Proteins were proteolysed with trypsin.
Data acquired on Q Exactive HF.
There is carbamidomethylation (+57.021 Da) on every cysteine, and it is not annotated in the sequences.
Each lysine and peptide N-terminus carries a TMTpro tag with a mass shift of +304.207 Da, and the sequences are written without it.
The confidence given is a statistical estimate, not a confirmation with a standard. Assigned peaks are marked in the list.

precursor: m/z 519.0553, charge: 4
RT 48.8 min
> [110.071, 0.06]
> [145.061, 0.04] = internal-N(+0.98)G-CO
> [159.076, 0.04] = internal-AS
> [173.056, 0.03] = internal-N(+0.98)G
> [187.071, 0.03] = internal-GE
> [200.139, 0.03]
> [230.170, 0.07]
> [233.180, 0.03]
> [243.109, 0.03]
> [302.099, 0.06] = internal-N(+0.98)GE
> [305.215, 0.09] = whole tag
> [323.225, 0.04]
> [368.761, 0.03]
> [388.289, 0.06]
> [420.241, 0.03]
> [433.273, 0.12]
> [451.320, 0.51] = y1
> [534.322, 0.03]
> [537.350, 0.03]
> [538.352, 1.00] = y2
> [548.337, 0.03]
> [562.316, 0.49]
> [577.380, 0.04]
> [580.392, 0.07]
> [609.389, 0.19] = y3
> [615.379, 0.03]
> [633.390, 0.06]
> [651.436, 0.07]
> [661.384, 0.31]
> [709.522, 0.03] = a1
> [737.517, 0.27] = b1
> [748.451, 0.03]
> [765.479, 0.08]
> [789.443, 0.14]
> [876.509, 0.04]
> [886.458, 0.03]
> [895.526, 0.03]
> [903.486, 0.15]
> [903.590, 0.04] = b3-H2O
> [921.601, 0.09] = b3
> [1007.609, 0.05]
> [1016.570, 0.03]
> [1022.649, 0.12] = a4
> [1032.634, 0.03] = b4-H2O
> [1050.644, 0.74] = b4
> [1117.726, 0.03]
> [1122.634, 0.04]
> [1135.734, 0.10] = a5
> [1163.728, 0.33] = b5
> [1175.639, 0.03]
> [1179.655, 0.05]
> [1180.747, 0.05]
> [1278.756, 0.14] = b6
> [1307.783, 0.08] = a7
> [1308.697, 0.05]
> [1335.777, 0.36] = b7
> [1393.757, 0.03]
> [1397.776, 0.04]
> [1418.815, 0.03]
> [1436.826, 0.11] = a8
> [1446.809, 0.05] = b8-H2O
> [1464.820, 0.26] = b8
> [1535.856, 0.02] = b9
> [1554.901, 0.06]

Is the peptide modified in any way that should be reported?
Yes, as follows: deamidation on N6.

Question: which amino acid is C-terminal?
K = lysine.

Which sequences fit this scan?
1. KPSELN(+0.98)GEASK | 0.98

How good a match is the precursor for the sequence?
Compared with the calculated m/z (519.0557), the error amounts to -0.7 ppm.